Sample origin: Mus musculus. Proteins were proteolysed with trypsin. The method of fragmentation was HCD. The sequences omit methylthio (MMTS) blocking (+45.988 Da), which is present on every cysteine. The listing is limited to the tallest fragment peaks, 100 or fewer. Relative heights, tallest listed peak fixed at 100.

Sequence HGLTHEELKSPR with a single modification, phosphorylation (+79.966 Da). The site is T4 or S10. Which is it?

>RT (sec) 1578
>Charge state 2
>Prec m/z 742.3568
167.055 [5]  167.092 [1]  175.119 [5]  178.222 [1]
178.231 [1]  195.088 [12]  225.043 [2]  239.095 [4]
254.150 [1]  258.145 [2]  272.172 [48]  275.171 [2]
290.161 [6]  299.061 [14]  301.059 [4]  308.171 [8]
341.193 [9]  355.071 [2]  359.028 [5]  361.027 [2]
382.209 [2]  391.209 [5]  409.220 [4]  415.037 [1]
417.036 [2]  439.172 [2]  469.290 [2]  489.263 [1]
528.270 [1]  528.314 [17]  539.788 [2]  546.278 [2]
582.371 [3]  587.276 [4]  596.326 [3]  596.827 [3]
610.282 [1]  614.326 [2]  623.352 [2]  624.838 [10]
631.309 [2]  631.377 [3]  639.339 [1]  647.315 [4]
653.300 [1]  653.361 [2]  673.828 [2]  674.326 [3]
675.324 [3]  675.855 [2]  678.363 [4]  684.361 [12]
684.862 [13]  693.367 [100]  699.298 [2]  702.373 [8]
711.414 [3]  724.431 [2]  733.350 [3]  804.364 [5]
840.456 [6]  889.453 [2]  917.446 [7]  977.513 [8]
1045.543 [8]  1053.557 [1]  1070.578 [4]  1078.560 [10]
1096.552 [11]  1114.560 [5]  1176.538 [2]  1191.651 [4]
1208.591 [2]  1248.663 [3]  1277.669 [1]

HGLTHEELKS[+79.9663]PR, with S10 as the site. A fit to b7 at 804.364, b8 at 917.446 and b9 at 1045.543 is obtained with S10 and not with T4.

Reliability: almost certain, 99%
What each peak is:
a2	167.09
y1	175.12
b2	195.09
y2	272.17
b3-H2O	290.16
b3	308.17
y3-H3PO4	341.19
b4-H2O	391.21
b4	409.22
y3	439.17
y4-H3PO4	469.29
y8-H3PO4++	489.26
b5-H2O	528.27
y9-H3PO4++	539.79
b5	546.28
y5-H3PO4	582.37
y10-H3PO4++	596.33
y10-H3PO4++ isotope	596.83
y11-H3PO4++	624.84
y11++	673.83
y11++ isotope	674.33
b6	675.32
precursor-H3PO4++	693.37
y6-H3PO4	711.41
precursor-H2O++	733.35
b7	804.36
y7-H3PO4	840.46
a8	889.45
b8	917.45
y8-H3PO4	977.51
b9	1045.54
y9-H3PO4	1078.56
b10-H3PO4	1114.56
y9	1176.54
y10-H3PO4	1191.65
y11-H3PO4	1248.66